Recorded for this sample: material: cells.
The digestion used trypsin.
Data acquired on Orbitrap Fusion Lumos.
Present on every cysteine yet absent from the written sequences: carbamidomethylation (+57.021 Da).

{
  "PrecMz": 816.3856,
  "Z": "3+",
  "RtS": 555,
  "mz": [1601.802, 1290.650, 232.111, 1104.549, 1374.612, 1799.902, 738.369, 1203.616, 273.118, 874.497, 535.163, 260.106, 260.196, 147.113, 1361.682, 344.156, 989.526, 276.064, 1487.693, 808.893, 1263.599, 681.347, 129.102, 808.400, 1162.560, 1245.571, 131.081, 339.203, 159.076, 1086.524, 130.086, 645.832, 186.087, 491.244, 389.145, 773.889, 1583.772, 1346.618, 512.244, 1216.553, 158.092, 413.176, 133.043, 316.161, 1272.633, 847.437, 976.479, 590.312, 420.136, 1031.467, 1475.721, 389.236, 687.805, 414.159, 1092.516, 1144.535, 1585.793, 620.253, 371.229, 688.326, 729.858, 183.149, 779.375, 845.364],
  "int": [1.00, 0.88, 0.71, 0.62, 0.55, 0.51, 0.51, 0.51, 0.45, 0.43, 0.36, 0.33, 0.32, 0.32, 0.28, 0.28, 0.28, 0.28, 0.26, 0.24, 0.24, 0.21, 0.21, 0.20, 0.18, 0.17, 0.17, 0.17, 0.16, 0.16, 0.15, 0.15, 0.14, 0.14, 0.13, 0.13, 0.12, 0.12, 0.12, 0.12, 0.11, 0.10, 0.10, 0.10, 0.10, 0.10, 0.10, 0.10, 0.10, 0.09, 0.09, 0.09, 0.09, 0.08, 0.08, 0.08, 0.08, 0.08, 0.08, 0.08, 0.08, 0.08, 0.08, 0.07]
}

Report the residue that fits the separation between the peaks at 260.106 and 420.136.
For a gap of 160.030, the match is cysteine (C) with carbamidomethylation, with residue mass 160.031.

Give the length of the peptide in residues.
It contains 21 residues.

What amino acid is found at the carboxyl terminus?
Lysine, symbol K.

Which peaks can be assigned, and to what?
y1 +K (147.11), y4 +SQE (491.24), y5 +V (590.31), y8 +EKE (976.48), y10 +AD (1162.56), y11 +T (1263.60), y14 +PLQ (1601.80), y16 +PT (1799.90), b2 +CV (260.11), b3 +C (420.14), b4 +D (535.16), y1-H2O (129.10), y1-NH3 (130.09), y10-H2O (1144.54), y14-H2O (1583.77), a1 (133.04), a2 (232.11), internal PLQ (339.20), internal CDI (389.15)

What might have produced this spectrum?
  CVCDIPTPLQTADEKEVSQEK, very high, 99%

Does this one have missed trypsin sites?
Missed sites: 1, after K15.

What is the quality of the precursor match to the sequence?
The error is -0.3 ppm relative to the theoretical m/z of 816.3858.

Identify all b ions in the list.
b2, b3 and b4.

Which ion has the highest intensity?
Assignment for m/z 1601.802: y14, i.e. the last 14 residues (PLQTADEKEVSQEK), charge 1+.